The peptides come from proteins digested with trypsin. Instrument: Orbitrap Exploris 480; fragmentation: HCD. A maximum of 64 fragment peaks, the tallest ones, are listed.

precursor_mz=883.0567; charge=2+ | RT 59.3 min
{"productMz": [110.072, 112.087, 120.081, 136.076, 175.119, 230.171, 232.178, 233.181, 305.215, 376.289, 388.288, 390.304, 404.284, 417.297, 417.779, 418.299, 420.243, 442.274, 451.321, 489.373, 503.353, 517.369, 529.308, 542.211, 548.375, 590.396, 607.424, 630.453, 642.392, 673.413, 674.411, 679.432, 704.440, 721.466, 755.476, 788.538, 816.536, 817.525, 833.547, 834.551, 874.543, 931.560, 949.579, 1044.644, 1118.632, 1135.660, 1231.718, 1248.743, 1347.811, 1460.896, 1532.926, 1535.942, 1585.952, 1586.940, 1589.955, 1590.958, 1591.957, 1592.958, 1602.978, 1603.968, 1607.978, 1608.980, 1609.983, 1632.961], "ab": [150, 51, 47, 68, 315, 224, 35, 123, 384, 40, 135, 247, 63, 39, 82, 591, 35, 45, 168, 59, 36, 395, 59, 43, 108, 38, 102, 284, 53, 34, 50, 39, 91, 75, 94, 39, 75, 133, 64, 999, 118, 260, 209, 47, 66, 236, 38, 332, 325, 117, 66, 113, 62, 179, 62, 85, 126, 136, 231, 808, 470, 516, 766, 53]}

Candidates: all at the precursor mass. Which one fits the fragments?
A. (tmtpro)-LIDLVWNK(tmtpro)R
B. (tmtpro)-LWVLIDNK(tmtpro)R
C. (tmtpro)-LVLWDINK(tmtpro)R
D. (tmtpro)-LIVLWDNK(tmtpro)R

Option C. Series b and y, matched ions: 8 for A, 10 for B, 16 for C and 10 for D.

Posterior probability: 99%
Identified fragments: 175.12: y1, 607.42: y2, 721.47: y3, 834.55: y4, 417.78: y4++, 949.58: y5, 1135.66: y6, 1248.74: y7, 1347.81: y8, 674.41: y8++, 418.30: b1, 517.37: b2, 630.45: b3, 816.54: b4, 931.56: b5, 1044.64: b6, 590.40: y2-NH3, 704.44: y3-NH3, 817.53: y4-NH3, 1118.63: y6-NH3, 1231.72: y7-NH3, 390.30: a1, 489.37: a2, 788.54: a4, 874.54: prec-NH3++, 112.09: imm(R-NH3), 305.22: whole tag